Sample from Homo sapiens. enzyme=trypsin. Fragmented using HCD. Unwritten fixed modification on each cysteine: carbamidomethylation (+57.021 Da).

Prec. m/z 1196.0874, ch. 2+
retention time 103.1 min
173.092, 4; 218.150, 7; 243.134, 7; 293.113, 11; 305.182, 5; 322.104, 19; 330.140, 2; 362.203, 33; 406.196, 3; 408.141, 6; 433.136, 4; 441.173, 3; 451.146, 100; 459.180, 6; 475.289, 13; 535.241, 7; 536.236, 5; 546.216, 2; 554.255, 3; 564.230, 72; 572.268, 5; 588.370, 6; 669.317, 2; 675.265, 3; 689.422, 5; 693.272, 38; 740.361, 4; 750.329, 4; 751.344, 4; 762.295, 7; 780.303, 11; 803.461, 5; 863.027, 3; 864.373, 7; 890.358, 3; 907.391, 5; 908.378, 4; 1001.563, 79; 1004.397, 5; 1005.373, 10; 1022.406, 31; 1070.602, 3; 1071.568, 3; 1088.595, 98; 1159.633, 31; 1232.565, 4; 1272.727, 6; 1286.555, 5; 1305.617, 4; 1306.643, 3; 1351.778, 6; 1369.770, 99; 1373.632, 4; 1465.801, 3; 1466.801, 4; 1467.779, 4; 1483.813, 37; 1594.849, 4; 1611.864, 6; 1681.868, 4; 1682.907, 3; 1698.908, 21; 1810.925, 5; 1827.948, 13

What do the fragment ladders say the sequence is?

A precursor at m/z 1196.0874 with charge 2+ means a neutral mass of 2390.160 Da.

With water plus a proton (19.018) as the starting point, the y ladder from the C-terminus reads:
y2 218.150: +199.132 = a gap that may be A + K (this step gives no order)
y3 305.182: +87.032 = S
y4 362.203: +57.021 = G
y5 475.289: +113.086 = L/I
y6 588.370: +113.081 = L/I
y7 689.422: +101.052 = T
y8 803.461: +114.039 = N
y10 1001.563: +198.102 = a gap that may be P + T (this step gives no order)
y11 1088.595: +87.032 = S
y12 1159.633: +71.038 = A
y13 1272.727: +113.094 = L/I
y14 1369.770: +97.043 = P
y15 1483.813: +114.043 = N
y16 1611.864: +128.051 = Q
y17 1698.908: +87.044 = S
y18 1827.948: +129.040 = E
How far from the last y ion to MH+? 563.22 = a stretch of undetermined residues

Series: b; read from: N-terminus; start: a proton (1.007):
b ion 322.104: +321.097 = a stretch of undetermined residues
b ion 451.146: +129.042 = E
b ion 564.230: +113.084 = L/I
b ion 693.272: +129.042 = E
b ion 780.303: +87.031 = S
b ion 1022.406: +242.103 = a gap that may be N + Q (this step gives no order)

Partial sequence: [321.097]ELESQNPLAS[198.102]NTLLGS[199.132]. Any L could be I.

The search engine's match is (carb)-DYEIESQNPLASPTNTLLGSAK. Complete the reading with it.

321.097: (carb)-DY, 321.096 by calculation
198.102: PT, 198.100 by calculation
199.132: AK, 199.132 by calculation
Calculated mass 2390.160 Da; observed 2390.160 Da.

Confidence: firm, 99%
Peaks accounted for: 218.150 y2; 243.134 int(EI); 293.113 int(YE); 305.182 y3; 322.104 b2; 330.140 int(SQN); 362.203 y4; 406.196 int(YEI); 433.136 b3-H2O; 451.146 b3; 459.180 int(ESQN); 475.289 y5; 535.241 int(YEIE); 536.236 a4; 546.216 b4-H2O; 564.230 b4; 588.370 y6; 675.265 b5-H2O; 689.422 y7; 693.272 b5; 762.295 b6-H2O; 780.303 b6; 803.461 y8; 890.358 b7-H2O; 1001.563 y10; 1004.397 b8-H2O; 1005.373 b8-NH3; 1022.406 b8; 1071.568 y11-NH3; 1088.595 y11; 1159.633 y12; 1272.727 y13; 1286.555 b11-NH3; 1369.770 y14; 1465.801 y15-H2O; 1466.801 y15-H2O isotope; 1483.813 y15; 1594.849 y16-NH3; 1611.864 y16; 1681.868 y17-NH3; 1698.908 y17; 1810.925 y18-NH3; 1827.948 y18